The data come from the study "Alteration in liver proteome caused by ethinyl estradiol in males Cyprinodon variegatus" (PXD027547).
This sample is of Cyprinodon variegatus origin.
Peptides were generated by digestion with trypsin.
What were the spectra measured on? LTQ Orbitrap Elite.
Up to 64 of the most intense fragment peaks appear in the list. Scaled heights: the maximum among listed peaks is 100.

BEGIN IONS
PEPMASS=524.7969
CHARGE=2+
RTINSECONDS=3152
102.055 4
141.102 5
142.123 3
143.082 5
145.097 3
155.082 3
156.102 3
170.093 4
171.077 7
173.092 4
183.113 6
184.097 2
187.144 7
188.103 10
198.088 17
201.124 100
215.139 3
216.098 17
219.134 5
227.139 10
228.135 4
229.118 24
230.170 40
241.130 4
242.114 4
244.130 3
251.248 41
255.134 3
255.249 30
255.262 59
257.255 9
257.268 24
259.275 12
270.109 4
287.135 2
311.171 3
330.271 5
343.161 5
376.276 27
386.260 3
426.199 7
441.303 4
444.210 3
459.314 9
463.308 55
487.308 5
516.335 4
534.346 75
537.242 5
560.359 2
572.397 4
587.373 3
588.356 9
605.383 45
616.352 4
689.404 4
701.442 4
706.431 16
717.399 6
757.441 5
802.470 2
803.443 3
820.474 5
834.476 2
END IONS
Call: DLNTAASK(+229.16)
Confidence: very strong, 99%
Modifications: a TMT 6/10/11-plex tag on K8; Monoisotopic mass: 1047.5763 Da; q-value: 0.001; Precursor neutral mass: 1047.579 Da
Fragment assignments: 376.276 is y1 | 463.308 is y2 | 534.346 is y3 | 605.383 is y4 | 706.431 is y5 | 820.474 is y6 | 229.118 is b2 | 343.161 is b3 | 444.210 is b4 | 516.335 is y3-H2O | 587.373 is y4-H2O | 588.356 is y4-NH3 | 689.404 is y5-NH3 | 802.470 is y6-H2O | 803.443 is y6-NH3 | 426.199 is b4-H2O | 201.124 is a2 | 143.082 is int AA | 145.097 is int TA-CO | 155.082 is int TA-H2O | 173.092 is int TA | 188.103 is int NT-CO | 198.088 is int NT-H2O | 216.098 is int NT | 228.135 is int LN | 244.130 is int TAA | 287.135 is int NTA | 230.170 is intact tag